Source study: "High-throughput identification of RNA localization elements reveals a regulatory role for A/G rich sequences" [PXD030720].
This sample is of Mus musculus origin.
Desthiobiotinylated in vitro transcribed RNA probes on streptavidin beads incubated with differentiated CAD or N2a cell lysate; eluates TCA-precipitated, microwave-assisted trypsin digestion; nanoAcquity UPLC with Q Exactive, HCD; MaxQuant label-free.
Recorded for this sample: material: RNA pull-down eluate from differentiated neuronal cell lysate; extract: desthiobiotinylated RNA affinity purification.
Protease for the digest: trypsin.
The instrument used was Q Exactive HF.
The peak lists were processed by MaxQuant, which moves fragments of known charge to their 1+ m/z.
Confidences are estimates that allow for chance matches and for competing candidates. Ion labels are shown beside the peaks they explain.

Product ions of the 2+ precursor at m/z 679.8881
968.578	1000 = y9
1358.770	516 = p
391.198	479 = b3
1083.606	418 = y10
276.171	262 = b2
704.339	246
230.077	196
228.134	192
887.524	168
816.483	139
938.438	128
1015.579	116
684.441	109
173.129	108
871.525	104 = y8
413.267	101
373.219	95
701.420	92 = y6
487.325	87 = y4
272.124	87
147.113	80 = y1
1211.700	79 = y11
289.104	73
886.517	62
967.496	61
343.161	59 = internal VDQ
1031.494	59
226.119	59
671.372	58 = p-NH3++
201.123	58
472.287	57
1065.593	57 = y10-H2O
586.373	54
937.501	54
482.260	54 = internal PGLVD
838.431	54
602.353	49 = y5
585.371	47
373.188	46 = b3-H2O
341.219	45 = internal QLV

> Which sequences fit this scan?
1) FKDPGLVDQLVK, probability 99%

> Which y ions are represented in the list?
y1, y4, y5, y6, y8, y9, y10 and y11.

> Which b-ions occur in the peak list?
b2 and b3.

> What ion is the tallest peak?
For m/z 968.578, the assignment is y9: the last 9 residues (PGLVDQLVK), charge 1+.

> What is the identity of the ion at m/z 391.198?
The peak at m/z 391.198 is assigned to b3, which represents the first 3 residues (FKD), charge 1+.